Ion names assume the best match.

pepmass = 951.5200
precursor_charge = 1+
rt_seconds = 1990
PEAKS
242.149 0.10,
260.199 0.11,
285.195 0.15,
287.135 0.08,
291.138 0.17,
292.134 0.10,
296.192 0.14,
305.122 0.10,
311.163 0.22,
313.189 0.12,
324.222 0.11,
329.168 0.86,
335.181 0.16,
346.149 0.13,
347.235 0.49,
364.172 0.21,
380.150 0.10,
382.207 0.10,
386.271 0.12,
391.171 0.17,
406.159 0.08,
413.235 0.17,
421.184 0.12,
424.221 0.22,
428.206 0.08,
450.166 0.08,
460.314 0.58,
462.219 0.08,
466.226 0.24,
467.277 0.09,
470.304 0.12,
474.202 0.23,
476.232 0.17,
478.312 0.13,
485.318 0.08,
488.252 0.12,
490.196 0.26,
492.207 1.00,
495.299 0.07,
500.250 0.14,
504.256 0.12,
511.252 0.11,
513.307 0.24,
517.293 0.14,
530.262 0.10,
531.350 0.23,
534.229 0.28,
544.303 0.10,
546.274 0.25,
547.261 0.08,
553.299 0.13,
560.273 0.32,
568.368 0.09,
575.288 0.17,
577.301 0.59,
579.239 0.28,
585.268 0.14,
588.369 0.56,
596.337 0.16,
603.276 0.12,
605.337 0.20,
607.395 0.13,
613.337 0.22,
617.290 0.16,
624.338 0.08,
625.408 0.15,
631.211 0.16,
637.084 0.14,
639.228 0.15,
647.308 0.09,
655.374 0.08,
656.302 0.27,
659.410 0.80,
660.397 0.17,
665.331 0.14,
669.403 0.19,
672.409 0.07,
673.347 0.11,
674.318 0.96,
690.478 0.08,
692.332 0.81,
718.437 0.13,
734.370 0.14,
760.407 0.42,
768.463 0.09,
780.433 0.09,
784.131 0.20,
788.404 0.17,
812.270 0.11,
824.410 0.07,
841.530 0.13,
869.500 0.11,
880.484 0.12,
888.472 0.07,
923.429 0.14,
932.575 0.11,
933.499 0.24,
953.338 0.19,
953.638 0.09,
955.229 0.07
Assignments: y(2) (260.199) | y(3) (347.235) | y(4) (460.314) | y(5) (531.350) | y(6) (588.369) | y(7) (659.410) | b(4) (421.184) | b(5) (492.207) | b(7) (692.332) | b(5)-H2O (474.202) | b(7)-H2O (674.318) | p-H2O (933.499) | int(GAL) (242.149) | int(AGAL) (313.189)
Best candidate: YEAGALSLK
Assignment confidence: 99%
Modified residues: none | Elemental formula: C43H70N10O14 | Bond coverage: 6 of 8 | Taxon: Homo sapiens

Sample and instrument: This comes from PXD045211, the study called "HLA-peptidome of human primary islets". The sample was obtained from Homo sapiens. The study asks how interferon-alpha changes the HLA class I peptide repertoire presented by pancreatic beta cells, relevant to type 1 diabetes. This dataset holds the validation arm: HLA-I-bound peptides eluted from untreated primary human islet preparations from two non-diabetic donors, each injected twice. Conditions of this sample: material: pancreatic islets; clinical group: non-diabetic donor; treatment: none (untreated); extract: HLA class I-bound peptides (W6/32 immunoprecipitation). No protease step here; the peptides were measured undigested. Tandem mass spectra were obtained on timsTOF SCP.